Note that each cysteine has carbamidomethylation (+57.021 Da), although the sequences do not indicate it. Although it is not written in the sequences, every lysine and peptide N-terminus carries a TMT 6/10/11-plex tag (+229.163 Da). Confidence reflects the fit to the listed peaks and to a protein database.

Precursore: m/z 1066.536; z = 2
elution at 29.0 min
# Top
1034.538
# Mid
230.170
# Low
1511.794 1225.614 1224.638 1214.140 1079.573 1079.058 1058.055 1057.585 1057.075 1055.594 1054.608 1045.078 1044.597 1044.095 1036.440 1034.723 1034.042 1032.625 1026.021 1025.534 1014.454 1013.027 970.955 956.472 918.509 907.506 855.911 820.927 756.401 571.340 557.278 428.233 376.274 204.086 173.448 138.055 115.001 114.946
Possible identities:
1. M(+15.99)DEWGVDVALTGSQK + a sodium ion in place of a proton (+21.982 Da) (site open), very weak, 35%
Observed mass: 2131.057 Da
Peak identities:
| m/z | ion |
|---|---|
| 230.17 | intact tag |
| 376.27 | y1 |
| 428.23 | b2-64 |
| 557.28 | b3-64 |
| 756.40 | y12^2+ |
| 820.93 | y13^2+ |
| 1032.63 | y8 |
| 1034.54 | precursor-64^2+ |
| 1511.79 | y12 |

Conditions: Source species: Arabidopsis thaliana. Conditions of this sample: material: seedling. Digestion enzyme: trypsin. Fragmentation: HCD; instrument: Q Exactive.